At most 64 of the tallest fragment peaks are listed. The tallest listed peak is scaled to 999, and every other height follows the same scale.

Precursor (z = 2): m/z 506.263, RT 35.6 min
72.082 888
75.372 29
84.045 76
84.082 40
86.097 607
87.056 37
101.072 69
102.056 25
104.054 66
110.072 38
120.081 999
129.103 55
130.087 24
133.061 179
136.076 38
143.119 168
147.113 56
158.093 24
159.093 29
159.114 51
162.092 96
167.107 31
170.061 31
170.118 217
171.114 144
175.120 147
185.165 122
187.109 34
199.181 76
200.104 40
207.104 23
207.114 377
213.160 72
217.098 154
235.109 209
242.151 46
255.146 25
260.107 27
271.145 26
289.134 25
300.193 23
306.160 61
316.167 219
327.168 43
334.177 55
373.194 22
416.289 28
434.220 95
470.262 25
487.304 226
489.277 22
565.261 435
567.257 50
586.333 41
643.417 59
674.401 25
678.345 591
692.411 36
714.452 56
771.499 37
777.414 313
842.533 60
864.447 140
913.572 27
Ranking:
1. FSVLMQMR (confidence 99%)
Modifications: none
Formula: C44H74N12O11S2
Calculated monoisotopic mass: 1010.5041 Da
Intensity explained: 73%
Cleavages seen: 7 of 7
Protein match: Tudor-interacting repair regulator protein (NUDT16L1, Q9BRJ7)
Species: Homo sapiens
Observed mass: 1010.511 Da
Order taken from the database: none
Interpreted peaks: V immonium = 72.082; Q-NH3 immonium = 84.045; L/I immonium = 86.097; Q immonium = 101.072; M immonium = 104.054; F immonium = 120.081; y1-NH3 = 158.093; int SV-CO = 159.114; y1 = 175.120; int VL-CO = 185.165; int SV = 187.109; a2 = 207.114; int VL = 213.160; b2-H2O = 217.098; b2 = 235.109; int MQ = 260.107; y2-NH3 = 289.134; int SVL = 300.193; y2 = 306.160; b3-H2O = 316.167; b3 = 334.177; int LMQ = 373.194; y3 = 434.220; y4 = 565.261; y5 = 678.345; y6 = 777.414; y7 = 864.447
Likely also present: VAAAVDLIIK (2+, m/z 506.83): y1 = 147.113; b2 = 171.114; b3 = 242.151; y7 = 771.499; y8 = 842.533; y9 = 913.572

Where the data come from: The sample originates from Homo sapiens. Experimental condition: strain: U2OS Flp-In/T-REx; material: cells, chromatin-enriched fraction; treatment: UV-C irradiation; dose: 20 J/m2; time: 1 h after UV; medium: DMEM with 10% fetal bovine serum. The protease used was trypsin. Peptides were fragmented with HCD and the spectra were recorded on Q Exactive.